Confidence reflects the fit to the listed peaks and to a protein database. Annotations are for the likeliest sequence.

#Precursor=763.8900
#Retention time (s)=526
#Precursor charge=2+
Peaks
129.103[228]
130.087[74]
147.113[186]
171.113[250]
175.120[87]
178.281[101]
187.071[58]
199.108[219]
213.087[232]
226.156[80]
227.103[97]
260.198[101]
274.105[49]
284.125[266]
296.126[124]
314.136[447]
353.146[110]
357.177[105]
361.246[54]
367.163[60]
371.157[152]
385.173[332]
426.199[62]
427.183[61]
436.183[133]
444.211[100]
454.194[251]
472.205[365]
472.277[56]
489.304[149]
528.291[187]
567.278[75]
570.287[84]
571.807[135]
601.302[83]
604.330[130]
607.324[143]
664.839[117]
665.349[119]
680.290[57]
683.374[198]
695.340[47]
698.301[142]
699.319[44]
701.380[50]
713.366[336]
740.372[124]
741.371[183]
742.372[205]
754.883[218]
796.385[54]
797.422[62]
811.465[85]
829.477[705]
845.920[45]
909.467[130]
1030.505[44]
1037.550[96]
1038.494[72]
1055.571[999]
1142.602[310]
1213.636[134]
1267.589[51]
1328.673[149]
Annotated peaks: 147.113 is y1 | 260.198 is y2 | 361.246 is y3 | 489.304 is y4 | 604.330 is y5 | 829.477 is y7 | 1055.571 is y9 | 528.291 is y9^2 | 1142.602 is y10 | 571.807 is y10^2 | 1213.636 is y11 | 607.324 is y11^2 | 1328.673 is y12 | 664.839 is y12^2 | 713.366 is y13^2 | 199.108 is b2 | 314.136 is b3 | 385.173 is b4 | 472.205 is b5 | 698.301 is b7 | 1267.589 is b12 | 129.103 is y1-H2O | 130.087 is y1-NH3 | 472.277 is y4-NH3 | 811.465 is y7-H2O | 296.126 is b3-H2O | 367.163 is b4-H2O | 454.194 is b5-H2O | 680.290 is b7-H2O | 171.113 is a2 | 357.177 is a4 | 444.211 is a5 | 754.883 is precursor-H2O^2 | 187.071 is internal DA | 213.087 is internal PD | 226.156 is internal PK | 227.103 is internal PE | 274.105 is internal DAS | 284.125 is internal PDA | 371.157 is internal PDAS | 567.278 is internal PEPKD | 570.287 is internal PKDQT | 683.374 is internal PKDQTL | 695.340 is internal PEPKDQ
Candidate peptides:
  TPDASPEPKDQTLK, almost certain, 99%
Modified residues: none
Mass error: +2.0 ppm
Share of listed intensity explained: 82%
Backbone bonds with an ion: 11 of 13
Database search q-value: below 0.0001
Residues whose order the peaks leave open: P6-E7, P8-K9

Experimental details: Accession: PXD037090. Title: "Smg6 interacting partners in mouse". This one is from Mus musculus. Adult mouse testis lysate in nondenaturing buffer; IP with anti-SMG6, anti-SMG7 or rabbit IgG on Dynabeads Protein G; washed; nanoLC (C18, 30 min gradient) Orbitrap MS with HCD data-dependent acquisition. Conditions of this sample: material: chromatoid body from testis; genotype: Smg6 germ-cell conditional knockout (Ngn3-Cre); extract: DDX4 immunoprecipitation (chromatoid body isolation). Enzymatic digestion was performed using trypsin. Spectra were recorded on LTQ Orbitrap Elite using HCD fragmentation.